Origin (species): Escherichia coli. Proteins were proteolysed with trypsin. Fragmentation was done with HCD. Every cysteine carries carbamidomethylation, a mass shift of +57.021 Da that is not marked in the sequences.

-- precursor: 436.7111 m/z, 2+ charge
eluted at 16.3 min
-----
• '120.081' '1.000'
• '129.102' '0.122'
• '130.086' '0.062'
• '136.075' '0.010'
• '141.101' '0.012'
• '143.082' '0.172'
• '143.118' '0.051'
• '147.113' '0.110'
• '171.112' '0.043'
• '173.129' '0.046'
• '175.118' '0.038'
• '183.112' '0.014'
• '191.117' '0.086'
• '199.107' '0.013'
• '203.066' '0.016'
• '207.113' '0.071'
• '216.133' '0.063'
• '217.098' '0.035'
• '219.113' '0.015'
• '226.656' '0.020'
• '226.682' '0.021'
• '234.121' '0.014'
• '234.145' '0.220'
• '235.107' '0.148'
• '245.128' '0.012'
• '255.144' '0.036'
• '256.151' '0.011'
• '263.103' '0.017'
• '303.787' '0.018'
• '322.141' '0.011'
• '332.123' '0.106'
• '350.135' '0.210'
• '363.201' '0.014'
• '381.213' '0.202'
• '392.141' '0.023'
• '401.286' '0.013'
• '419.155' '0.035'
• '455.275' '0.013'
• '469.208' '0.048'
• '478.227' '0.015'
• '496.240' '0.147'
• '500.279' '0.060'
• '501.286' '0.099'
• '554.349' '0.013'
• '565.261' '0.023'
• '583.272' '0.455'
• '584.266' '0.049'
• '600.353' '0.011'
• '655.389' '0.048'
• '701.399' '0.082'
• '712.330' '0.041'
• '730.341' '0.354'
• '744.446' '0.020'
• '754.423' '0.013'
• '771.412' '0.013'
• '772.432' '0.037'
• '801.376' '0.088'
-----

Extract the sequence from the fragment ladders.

Since the precursor at m/z 436.7111 has charge 2+, its neutral mass is 871.408 Da.

y ions: C-terminus first, starting mass water plus a proton (19.018):
y1 147.113: +128.095 = K
y2 234.145: +87.032 = S
y3 381.213: +147.068 = F
y4 496.240: +115.027 = D
y5 583.272: +87.032 = S
y6 730.341: +147.069 = F
y7 801.376: +71.035 = A
Beyond the last y ion, up to the whole peptide (MH+): 71.04 = A

Peptide match AAFSDFSK; calc. mass 871.408 Da.

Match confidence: 0.99
Peak annotations:
- y(1), 147.11
- y(2), 234.15
- y(3), 381.21
- y(4), 496.24
- y(5), 583.27
- y(6), 730.34
- y(7), 801.38
- b(2), 143.08
- y(1)-H2O, 129.10
- y(1)-NH3, 130.09
- y(2)-H2O, 216.13
- y(3)-H2O, 363.20
- y(4)-H2O, 478.23
- y(5)-H2O, 565.26
- y(6)-H2O, 712.33
- internal-AF-CO, 191.12
- internal-SD, 203.07
- internal-FS-CO, 207.11
- internal-FS-H2O, 217.10
- internal-AF, 219.11
- internal-FS, 235.11
- internal-DF, 263.10
- internal-FSD-H2O, 332.12
- internal-FSD, 350.14
- immonium F, 120.08